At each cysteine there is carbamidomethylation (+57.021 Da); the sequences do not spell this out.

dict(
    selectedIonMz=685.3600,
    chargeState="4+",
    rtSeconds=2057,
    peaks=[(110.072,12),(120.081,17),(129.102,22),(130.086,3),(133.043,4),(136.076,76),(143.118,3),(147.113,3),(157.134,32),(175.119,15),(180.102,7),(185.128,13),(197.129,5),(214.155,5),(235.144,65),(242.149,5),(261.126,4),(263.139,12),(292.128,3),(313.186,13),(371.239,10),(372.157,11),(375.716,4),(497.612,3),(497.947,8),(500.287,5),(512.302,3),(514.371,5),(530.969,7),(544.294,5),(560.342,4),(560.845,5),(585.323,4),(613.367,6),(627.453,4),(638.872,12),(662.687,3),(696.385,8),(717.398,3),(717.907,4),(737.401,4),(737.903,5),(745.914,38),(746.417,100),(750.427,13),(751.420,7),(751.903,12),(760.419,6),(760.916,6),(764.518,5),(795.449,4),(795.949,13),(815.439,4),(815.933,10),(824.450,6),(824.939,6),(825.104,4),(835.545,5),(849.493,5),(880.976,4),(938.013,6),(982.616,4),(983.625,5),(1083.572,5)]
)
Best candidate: AIQIM[+15.9949]YQNLQQDGLEKVHLEPVR
Estimated probability: 99%
Modifications: oxidation on M5 | Precursor mass error: -4.1 ppm | Matched intensity: 43% | Measured neutral mass: 2737.411 Da | Order not shown by the fragments: A1-I2, I4-M5, Y6-Q7, G13-K16, P21-V22
Peak annotations: imm. H = 110.072, imm. Y = 136.076, a2 = 157.134, y1 = 175.119, b2 = 185.128, internal PV = 197.129, internal IQ-CO = 214.155, internal IQ = 242.149, internal IM[+15.9949] = 261.126, internal YQ = 292.128, b3 = 313.186, y3 = 371.239, y6++ = 375.716, y4 = 500.287, y5 = 613.367, y11++ = 638.872, y12++ = 696.385, y6 = 750.427, y13-NH3++ = 751.903, y13++ = 760.419, y13++ 13C = 760.916, y14-H2O++ = 815.439, y14-NH3++ = 815.933, y14++ = 824.450, y7 = 849.493, y15++ = 880.976, y16++ = 938.013, y18++ = 1083.572

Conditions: The sample is from Homo sapiens. Sample details: material: urine; clinical group: healthy; extract: protein fraction (ultrafiltration retentate, digested); fraction: fraction 7-9; method: LC-MS/MS, Q Exactive. The fragments were produced by HCD.